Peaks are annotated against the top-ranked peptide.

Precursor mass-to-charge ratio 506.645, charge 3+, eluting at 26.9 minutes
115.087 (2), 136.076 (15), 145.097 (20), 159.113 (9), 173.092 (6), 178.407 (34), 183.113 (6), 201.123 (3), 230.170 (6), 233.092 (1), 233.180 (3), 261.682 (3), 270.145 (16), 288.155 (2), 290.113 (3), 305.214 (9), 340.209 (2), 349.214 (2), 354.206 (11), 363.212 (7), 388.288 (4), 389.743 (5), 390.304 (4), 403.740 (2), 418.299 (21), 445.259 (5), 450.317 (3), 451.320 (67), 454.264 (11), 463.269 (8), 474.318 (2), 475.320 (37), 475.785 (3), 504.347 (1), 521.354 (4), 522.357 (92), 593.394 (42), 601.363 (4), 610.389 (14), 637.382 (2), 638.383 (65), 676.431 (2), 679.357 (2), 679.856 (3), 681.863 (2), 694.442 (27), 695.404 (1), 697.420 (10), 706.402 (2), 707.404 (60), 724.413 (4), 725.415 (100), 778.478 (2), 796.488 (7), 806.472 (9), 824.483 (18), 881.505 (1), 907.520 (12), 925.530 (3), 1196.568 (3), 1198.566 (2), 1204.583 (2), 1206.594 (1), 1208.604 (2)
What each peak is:
y1 +K[TMTpro] 451.320
y2 +A 522.357
y2 2+ 261.682
y3 +A 593.394
y4 +T 694.442
b1 +[TMTpro]-L 418.299
b2 +G 475.320
b3 +Y 638.383
b4 +S 725.415
b5 +V 824.483
b6 +T 925.530
y2-H2O 504.347
y4-H2O 676.431
b4-H2O 707.404
b5-H2O 806.472
b6-H2O 907.520
a1 390.304
a3 610.389
a4 697.420
a5 796.488
TA-CO internal 145.097
TA internal 173.092
VT-H2O internal 183.113
VT internal 201.123
SVT-H2O internal 270.145
SVT internal 288.155
immonium Y 136.076
cleaved tag 305.214
Candidate peptides:
1. [TMTpro]-LGYSVTAAK[TMTpro] 99%
Calculated mass: 1516.9110 Da
Source protein: Sideroflexin-3 (SFXN3, Q9BWM7)
Organism: Homo sapiens
Order taken from the database: none

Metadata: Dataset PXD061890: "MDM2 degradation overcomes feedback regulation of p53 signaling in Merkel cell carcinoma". The sample comes from Homo sapiens. Digestion enzyme: trypsin. The measurements used Orbitrap Fusion Lumos as the mass spectrometer and HCD for fragmentation.